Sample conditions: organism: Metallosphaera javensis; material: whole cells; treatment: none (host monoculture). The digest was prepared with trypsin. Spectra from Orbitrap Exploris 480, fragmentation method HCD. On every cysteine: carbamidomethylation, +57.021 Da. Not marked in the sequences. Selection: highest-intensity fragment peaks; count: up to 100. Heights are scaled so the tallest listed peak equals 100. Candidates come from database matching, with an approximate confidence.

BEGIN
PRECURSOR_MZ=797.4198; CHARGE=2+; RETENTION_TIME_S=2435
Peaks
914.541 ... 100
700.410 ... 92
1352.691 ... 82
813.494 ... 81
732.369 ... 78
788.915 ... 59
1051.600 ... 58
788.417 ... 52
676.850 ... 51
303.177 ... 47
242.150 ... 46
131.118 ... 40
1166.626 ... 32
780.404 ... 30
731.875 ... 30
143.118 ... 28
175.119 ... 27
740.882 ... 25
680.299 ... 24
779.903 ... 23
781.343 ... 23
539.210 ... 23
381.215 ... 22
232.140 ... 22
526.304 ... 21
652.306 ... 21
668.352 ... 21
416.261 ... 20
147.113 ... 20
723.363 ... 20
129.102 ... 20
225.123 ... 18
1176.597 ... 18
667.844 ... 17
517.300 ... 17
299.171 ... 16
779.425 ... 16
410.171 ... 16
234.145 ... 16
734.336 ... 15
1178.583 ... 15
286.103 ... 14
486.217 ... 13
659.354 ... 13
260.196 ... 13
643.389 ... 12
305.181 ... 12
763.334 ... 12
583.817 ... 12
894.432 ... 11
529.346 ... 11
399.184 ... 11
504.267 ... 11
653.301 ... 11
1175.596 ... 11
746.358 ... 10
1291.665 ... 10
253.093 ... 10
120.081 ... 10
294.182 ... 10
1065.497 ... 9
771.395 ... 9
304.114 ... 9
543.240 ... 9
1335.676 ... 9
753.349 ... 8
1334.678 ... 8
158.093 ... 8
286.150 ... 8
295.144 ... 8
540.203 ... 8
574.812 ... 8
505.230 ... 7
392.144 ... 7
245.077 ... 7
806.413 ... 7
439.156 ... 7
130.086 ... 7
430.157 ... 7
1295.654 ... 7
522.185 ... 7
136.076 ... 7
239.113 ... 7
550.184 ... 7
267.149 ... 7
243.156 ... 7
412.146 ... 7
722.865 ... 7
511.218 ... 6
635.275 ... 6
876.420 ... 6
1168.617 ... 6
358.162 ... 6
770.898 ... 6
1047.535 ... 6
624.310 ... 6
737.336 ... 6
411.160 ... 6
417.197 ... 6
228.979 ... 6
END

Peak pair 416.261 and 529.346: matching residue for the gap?
They sit 113.085 apart, and that matches leucine or isoleucine (L/I) (residue mass 113.084).

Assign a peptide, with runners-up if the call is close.
#1 IQGEDHTLGNLIAGR | very strong, 99%

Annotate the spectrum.
158.093: y1-NH3, 175.119: y1, 225.123: b2-NH3, 232.140: y2, 239.113: internal-HT, 242.150: b2, 245.077: internal-ED, 253.093: internal-DH, 286.150: y3-NH3, 299.171: b3, 303.177: y3, 416.261: y4, 430.157: internal-QGED, 439.156: internal-GEDH, 517.300: y10-H2O^2, 526.304: y10^2, 529.346: y5, 543.240: b5, 574.812: y11-H2O^2, 583.817: y11^2, 643.389: y6, 652.306: a6, 667.844: y13-H2O^2, 676.850: y13^2, 680.299: b6, 700.410: y7, 731.875: y14-H2O^2, 732.369: y14-NH3^2, 740.882: y14^2, 753.349: a7, 763.334: b7-H2O, 781.343: b7, 788.417: precursor-H2O^2, 788.915: precursor-H2O^2 M+1, 813.494: y8, 876.420: b8-H2O, 894.432: b8, 914.541: y9, 1051.600: y10, 1065.497: b10, 1166.626: y11, 1178.583: b11, 1291.665: b12, 1334.678: y13-H2O, 1335.676: y13-NH3, 1352.691: y13